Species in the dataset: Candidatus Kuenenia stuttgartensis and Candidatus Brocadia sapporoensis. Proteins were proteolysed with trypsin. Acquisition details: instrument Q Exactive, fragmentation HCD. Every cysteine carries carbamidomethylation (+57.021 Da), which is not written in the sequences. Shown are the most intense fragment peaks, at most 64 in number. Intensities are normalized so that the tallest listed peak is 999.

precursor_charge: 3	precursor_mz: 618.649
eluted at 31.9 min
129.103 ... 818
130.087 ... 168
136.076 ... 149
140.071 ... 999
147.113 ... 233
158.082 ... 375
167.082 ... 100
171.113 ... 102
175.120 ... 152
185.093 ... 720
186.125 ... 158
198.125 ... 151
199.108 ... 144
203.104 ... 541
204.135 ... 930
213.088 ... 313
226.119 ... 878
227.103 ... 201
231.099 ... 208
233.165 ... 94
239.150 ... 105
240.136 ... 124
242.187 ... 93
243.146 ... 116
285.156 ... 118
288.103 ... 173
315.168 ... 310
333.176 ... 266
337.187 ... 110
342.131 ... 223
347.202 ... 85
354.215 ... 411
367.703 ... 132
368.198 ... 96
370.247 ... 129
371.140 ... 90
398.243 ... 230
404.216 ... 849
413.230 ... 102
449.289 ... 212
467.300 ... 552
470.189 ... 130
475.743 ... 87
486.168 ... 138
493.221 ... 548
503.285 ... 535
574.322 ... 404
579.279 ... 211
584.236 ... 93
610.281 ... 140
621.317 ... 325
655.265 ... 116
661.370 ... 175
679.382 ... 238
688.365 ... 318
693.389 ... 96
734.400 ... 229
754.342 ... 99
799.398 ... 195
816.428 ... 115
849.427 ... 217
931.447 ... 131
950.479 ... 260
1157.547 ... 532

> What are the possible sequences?
  ETPQKLPEDQNAVAEGK (confidence 99%)

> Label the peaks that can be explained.
129.10 y1-H2O, 130.09 y1-NH3, 147.11 y1, 186.13 y2-H2O, 203.10 a2, 204.14 y2, 213.09 b2-H2O, 231.10 b2, 285.16 internal NAV, 315.17 y3-H2O, 333.18 y3, 342.13 internal PED, 354.22 internal PQK, 370.25 internal QKL, 404.22 y4, 467.30 internal PQKL, 470.19 internal PEDQ, 503.29 y5, 574.32 y6, 579.28 y11++, 584.24 internal PEDQN, 679.38 b6-H2O, 688.37 y7, 799.40 y8-NH3, 816.43 y8, 931.45 y9, 1157.55 y11

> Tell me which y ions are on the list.
y1, y2, y3, y4, y5, y6, y7, y8, y9 and y11.

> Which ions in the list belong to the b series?
b2.